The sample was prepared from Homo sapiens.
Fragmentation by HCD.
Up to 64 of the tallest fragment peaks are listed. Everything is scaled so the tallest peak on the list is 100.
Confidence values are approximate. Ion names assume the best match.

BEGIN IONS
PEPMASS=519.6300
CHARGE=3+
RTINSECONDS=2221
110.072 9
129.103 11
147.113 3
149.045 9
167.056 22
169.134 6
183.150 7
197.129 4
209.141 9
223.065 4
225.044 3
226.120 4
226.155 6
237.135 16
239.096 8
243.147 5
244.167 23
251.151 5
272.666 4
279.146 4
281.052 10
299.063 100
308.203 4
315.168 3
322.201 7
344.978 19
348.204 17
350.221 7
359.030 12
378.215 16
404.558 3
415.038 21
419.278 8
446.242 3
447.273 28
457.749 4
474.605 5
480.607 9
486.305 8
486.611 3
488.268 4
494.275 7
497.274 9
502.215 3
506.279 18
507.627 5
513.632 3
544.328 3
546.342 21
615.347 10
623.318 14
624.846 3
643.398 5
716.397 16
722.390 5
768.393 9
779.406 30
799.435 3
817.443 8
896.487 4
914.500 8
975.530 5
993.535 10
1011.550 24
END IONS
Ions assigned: 147.11 y1 +K, 244.17 y2 +P, 486.31 y4 +NK, 615.35 y5 +E, 716.40 y6 +T, 817.44 y7 +T, 914.50 y8 +P, 457.75 y8^2+, 1011.55 y9 +P, 506.28 y9^2+, 486.61 y13^3+, 197.13 b2 +VP, 447.27 b4 +IH, 546.34 b5 +V, 643.40 b6 +P, 322.20 b6^2+, 129.10 y1-H2O, 226.16 y2-H2O, 799.44 y7-H2O, 896.49 y8-H2O, 993.54 y9-H2O, 497.27 y9-H2O^2+, 169.13 a2, 419.28 a4, 513.63 p-H2O^3+, 348.20 int. PIH, 350.22 int. IHV, 544.33 int. PIHVP, 110.07 imm. H
Candidate: VPIHVPPTTENKPK
Confidence: fairly confident, 90%
Observed mass: 1555.868 Da